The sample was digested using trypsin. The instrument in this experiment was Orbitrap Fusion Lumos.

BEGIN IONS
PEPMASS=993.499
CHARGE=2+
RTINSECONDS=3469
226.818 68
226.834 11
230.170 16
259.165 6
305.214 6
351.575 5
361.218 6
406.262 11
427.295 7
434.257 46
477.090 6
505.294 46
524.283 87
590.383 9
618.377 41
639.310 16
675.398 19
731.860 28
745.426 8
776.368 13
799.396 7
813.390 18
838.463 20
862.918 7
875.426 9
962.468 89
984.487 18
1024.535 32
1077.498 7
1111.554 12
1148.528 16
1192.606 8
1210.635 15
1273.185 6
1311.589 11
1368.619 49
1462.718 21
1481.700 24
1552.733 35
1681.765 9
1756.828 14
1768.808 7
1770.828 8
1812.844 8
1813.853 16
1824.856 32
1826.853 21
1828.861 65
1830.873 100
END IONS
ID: (+304.21)-EAIGYADSVHDYVSR, near certain
Modified residues: a TMTpro tag on the N-terminus
Formula: C81[13C]7H133N21[15N]2O29
Monoisotopic mass: 1984.9815 Da
Order not fixed by the main ion series: S14-R15
Matched peaks:
whole tag	305.21
y3	361.22
a1	406.26
b1	434.26
b2	505.29
y4	524.28
a3	590.38
b3	618.38
y5	639.31
b4	675.40
b11++	731.86
y6	776.37
b12++	813.39
b5	838.46
b13++	862.92
y7	875.43
y8	962.47
parent-H2O++	984.49
b7	1024.54
y9	1077.50
b8	1111.55
y10	1148.53
b9-H2O	1192.61
b9	1210.64
y11	1311.59
y12	1368.62
b11	1462.72
y13	1481.70
y14	1552.73